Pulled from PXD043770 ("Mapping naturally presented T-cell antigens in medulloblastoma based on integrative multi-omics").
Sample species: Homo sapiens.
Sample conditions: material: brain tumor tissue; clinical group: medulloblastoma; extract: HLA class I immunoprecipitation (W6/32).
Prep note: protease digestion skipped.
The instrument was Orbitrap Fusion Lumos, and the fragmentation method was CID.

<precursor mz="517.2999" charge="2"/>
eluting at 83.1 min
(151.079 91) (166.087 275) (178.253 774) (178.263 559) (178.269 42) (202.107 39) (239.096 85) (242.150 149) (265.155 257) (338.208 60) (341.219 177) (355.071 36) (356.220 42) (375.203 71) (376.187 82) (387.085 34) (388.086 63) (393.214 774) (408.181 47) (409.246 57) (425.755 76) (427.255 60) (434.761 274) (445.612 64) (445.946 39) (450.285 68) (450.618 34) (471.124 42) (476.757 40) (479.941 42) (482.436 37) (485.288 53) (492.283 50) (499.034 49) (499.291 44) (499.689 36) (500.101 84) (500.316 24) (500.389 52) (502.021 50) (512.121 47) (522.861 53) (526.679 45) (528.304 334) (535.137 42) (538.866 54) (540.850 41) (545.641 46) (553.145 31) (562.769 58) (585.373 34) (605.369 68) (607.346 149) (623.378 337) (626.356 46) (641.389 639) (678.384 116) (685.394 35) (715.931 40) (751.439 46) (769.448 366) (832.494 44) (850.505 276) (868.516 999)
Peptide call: EIIATIQVF (prob. 99%)
PTMs: none
Formula: C49H80N10O14
Monoisotopic mass: 1032.5855 Da
Precursor error: -0.3 ppm
Backbone bonds with an ion: 6 of 8
Protein match: Fanconi anemia group C protein (FANCC, Q00597)
Observed mass: 1032.585 Da
Order not shown by the fragments: E1-I3
Explained peaks:
166.087: y1 +F
265.155: y2 +V
393.214: y3 +Q
607.346: y5 +TI
678.384: y6 +A
356.220: b3 +EII
427.255: b4 +A
528.304: b5 +T
641.389: b6 +I
769.448: b7 +Q
868.516: b8 +V
375.203: y3-H2O
376.187: y3-NH3
338.208: b3-H2O
409.246: b4-H2O
623.378: b6-H2O
751.439: b7-H2O
850.505: b8-H2O
242.150: int. IQ
341.219: int. IQV